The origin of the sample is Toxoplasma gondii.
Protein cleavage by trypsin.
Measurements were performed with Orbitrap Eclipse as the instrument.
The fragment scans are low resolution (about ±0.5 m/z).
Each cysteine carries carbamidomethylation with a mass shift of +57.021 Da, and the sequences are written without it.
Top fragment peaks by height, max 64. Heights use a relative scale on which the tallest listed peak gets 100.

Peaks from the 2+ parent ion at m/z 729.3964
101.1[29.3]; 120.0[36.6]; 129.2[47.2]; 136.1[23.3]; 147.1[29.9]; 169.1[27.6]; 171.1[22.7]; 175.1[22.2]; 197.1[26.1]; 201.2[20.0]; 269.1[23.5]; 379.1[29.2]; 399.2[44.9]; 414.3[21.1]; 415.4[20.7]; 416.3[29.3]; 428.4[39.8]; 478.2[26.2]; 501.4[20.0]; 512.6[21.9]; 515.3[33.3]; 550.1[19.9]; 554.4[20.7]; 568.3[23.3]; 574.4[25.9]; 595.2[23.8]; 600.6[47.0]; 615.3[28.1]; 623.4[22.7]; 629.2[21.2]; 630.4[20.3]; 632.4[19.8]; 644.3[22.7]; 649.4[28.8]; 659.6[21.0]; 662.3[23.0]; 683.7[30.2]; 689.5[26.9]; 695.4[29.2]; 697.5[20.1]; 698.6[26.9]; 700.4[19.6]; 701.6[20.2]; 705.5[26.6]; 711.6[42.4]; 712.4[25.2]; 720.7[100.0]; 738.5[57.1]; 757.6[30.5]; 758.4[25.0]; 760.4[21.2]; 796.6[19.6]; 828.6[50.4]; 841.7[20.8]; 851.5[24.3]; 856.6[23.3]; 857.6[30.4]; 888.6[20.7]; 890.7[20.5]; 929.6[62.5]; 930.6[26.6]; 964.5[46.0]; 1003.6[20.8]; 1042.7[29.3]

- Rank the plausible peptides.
    QSAEITALESPAIK [99%]

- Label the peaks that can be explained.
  [(101.1, "a1"), (129.2, "y1-H2O"), (147.1, "y1"), (269.1, "b3-H2O"), (399.2, "b4-NH3"), (416.3, "b4"), (428.4, "y4"), (501.4, "a5"), (515.3, "y5"), (630.4, "b6"), (644.3, "y6"), (720.7, "prec-H2O 2+"), (757.6, "y7"), (796.6, "b8-H2O"), (828.6, "y8"), (929.6, "y9"), (930.6, "y9 iso1"), (1042.7, "y10")]

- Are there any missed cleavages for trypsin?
  No missed sites.

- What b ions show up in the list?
  b4 and b6.